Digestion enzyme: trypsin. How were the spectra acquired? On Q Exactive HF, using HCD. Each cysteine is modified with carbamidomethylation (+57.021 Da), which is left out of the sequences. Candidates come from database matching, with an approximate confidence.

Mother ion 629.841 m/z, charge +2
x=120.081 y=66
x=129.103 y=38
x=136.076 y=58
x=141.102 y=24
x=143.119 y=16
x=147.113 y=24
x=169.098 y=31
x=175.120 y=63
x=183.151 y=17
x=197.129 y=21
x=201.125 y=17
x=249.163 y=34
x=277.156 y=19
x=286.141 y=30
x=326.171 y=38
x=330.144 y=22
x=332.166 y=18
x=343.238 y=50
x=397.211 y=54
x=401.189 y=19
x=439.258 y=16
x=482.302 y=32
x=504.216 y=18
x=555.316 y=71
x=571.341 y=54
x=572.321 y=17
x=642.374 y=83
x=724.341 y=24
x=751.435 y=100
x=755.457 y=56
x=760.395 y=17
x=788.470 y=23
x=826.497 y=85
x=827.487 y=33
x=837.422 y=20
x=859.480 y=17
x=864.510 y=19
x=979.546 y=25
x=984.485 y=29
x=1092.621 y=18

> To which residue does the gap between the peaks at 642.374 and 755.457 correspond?
Between the peaks lies a gap of 113.083, matching leucine or isoleucine (L/I), for which the residue mass is 113.084.

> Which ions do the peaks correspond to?
* 175.12 = y1
* 286.14 = b3
* 332.17 = internal-IM(+15.99)A
* 504.22 = b5
* 571.34 = y4
* 642.37 = y5
* 755.46 = y6
* 826.50 = y7

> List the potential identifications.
{"GDIM(+15.99)AIAPWIR": 0.99}